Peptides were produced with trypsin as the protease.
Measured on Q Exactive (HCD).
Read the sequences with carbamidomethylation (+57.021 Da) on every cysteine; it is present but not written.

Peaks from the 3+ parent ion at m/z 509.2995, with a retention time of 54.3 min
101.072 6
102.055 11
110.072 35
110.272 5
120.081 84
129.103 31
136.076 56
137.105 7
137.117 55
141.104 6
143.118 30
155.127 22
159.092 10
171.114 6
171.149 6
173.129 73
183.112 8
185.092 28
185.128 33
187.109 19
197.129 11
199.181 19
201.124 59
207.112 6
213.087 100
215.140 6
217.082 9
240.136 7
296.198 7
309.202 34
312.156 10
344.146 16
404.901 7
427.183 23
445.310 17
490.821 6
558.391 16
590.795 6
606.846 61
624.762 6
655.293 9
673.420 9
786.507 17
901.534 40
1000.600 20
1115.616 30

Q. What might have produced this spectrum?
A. ISIPDVDLDLK[Label:13C(6)15N(2)]GPK[Label:13C(6)15N(2)] [very high, 99%]

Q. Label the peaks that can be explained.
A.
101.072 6 n/a
102.055 11 n/a
110.072 35 n/a
110.272 5 n/a
120.081 84 n/a
129.103 31 n/a
136.076 56 n/a
137.105 7 n/a
137.117 55 y1-H2O
141.104 6 n/a
143.118 30 n/a
155.127 22 y1
159.092 10 n/a
171.114 6 n/a
171.149 6 n/a
173.129 73 a2
183.112 8 b2-H2O
185.092 28 n/a
185.128 33 n/a
187.109 19 n/a
197.129 11 n/a
199.181 19 n/a
201.124 59 b2
207.112 6 n/a
213.087 100 n/a
215.140 6 n/a
217.082 9 n/a
240.136 7 n/a
296.198 7 b3-H2O
309.202 34 y3
312.156 10 internal PDV
344.146 16 internal DLD
404.901 7 y11 3+
427.183 23 internal PDVD
445.310 17 y4
490.821 6 n/a
558.391 16 y5
590.795 6 n/a
606.846 61 y11 2+
624.762 6 n/a
655.293 9 internal PDVDLD
673.420 9 y6
786.507 17 y7
901.534 40 y8
1000.600 20 y9
1115.616 30 n/a